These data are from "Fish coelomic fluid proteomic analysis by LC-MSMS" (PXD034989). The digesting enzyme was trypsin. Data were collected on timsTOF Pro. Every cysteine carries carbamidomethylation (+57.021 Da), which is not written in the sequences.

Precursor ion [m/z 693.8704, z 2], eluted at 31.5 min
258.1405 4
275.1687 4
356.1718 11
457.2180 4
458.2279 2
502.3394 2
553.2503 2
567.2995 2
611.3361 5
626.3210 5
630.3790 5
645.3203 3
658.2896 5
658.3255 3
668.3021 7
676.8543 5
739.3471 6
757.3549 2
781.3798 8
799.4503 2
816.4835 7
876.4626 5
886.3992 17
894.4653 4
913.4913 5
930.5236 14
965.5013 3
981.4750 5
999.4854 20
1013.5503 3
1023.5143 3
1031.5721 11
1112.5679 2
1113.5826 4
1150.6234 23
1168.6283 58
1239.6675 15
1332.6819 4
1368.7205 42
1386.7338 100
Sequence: FAHTNSVELLQK
Confidence: firm
Calculated mass: 1385.7303 Da
Explained intensity: 77%
Bonds covered: 10 of 11
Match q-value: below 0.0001
Protein match: Protein disulfide-isomerase (LOC115197107, A0A673ZEI9)
Location: 185-196
Peak labels: [(258.1405, "y2-NH3"), (275.1687, "y2"), (356.1718, "b3"), (457.2180, "b4"), (553.2503, "b5-H2O"), (611.3361, "y11-H2O^2"), (630.3790, "y5"), (658.2896, "b6"), (739.3471, "b7-H2O"), (757.3549, "b7"), (799.4503, "y7-NH3"), (816.4835, "y7"), (886.3992, "b8"), (913.4913, "y8-NH3"), (930.5236, "y8"), (981.4750, "b9-H2O"), (999.4854, "b9"), (1013.5503, "y9-H2O"), (1031.5721, "y9"), (1112.5679, "b10"), (1150.6234, "y10-H2O"), (1168.6283, "y10"), (1239.6675, "y11"), (1386.7338, "parent")]